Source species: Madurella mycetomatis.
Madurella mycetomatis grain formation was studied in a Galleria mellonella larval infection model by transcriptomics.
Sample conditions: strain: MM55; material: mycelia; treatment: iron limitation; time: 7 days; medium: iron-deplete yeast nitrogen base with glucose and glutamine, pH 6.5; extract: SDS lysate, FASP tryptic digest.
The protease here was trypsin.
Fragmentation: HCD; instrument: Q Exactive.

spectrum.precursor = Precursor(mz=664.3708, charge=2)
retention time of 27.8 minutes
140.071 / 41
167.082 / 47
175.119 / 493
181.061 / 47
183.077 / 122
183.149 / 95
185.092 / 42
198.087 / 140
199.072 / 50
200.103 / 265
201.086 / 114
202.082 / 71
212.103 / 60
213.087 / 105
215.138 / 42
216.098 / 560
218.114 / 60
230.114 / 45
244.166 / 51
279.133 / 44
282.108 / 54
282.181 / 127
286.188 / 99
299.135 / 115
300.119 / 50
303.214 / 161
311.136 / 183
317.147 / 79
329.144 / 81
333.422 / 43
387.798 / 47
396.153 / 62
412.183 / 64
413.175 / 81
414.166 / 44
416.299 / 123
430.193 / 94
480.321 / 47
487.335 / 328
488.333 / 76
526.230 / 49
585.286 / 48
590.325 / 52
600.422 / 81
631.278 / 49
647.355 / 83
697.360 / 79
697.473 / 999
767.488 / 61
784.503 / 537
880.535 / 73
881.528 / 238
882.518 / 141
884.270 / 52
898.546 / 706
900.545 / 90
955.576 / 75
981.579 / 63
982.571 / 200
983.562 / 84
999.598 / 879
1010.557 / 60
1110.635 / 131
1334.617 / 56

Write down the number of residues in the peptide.
12 residues in total.

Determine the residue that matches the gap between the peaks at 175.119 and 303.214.
The separation is 128.095, consistent with lysine (K) at residue mass 128.095.

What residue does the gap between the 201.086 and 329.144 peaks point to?
The peaks are 128.058 apart, matching glutamine (Q) with residue mass 128.059.

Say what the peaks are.
175.119  y1
303.214  y2
416.299  y3
487.335  y4
600.422  y5
697.473  y6
784.503  y7
898.546  y8
999.598  y9
201.086  b2
329.144  b3
430.193  b4
631.278  b6
286.188  y2-NH3
767.488  y7-NH3
880.535  y8-H2O
881.528  y8-NH3
981.579  y9-H2O
982.571  y9-NH3
1110.635  y10-NH3
183.077  b2-H2O
311.136  b3-H2O
412.183  b4-H2O
526.230  b5-H2O
167.082  internal SP-H2O
185.092  internal SP
198.087  internal SQ-H2O
202.082  internal NS
212.103  internal QT-H2O
216.098  internal SQ
230.114  internal QT
282.181  internal PIA
299.135  internal NSP
317.147  internal SQT

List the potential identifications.
(+42.01)-ASQTNSPIALKR
ID confidence: confident, 99%